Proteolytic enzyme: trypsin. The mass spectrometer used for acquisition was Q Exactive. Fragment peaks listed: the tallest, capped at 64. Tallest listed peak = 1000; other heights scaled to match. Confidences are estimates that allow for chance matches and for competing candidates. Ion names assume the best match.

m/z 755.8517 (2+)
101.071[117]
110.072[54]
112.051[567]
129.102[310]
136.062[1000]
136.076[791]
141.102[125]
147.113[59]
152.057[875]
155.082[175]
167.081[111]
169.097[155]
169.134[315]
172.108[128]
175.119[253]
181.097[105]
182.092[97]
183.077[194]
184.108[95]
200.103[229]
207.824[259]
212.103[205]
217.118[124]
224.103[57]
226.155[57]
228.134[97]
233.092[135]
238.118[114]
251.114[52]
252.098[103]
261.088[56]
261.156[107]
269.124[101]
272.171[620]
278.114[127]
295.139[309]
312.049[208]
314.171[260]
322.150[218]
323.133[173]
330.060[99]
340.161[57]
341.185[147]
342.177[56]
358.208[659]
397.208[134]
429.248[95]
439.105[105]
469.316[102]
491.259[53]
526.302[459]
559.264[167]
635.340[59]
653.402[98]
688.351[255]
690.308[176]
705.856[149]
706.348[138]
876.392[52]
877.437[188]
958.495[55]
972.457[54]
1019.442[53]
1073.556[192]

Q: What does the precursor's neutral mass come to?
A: 1509.689 Da = 2 × (m/z − 1.00728).

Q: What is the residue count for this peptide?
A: Residues: 14.

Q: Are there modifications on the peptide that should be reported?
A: Yes, phosphorylation on S3.

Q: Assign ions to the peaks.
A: [(147.113, "y(1) +K"), (261.156, "y(2) +N"), (358.208, "y(3) +P"), (429.248, "y(4) +A"), (526.302, "y(5) +P"), (877.437, "y(8) +TSY"), (1073.556, "y(10) +PV"), (200.103, "b(2) +QA"), (129.102, "y(1)-H2O"), (341.185, "y(3)-NH3"), (958.495, "y(9)-H2O"), (182.092, "b(2)-H2O"), (183.077, "b(2)-NH3"), (269.124, "b(3)-H3PO4"), (340.161, "b(4)-H3PO4"), (101.071, "a(1)"), (172.108, "a(2)"), (136.076, "imm Y")]

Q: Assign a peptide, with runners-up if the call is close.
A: QAS(ph)APVTSYPAPNK
Probability correct: 0.99
Competing matches: none close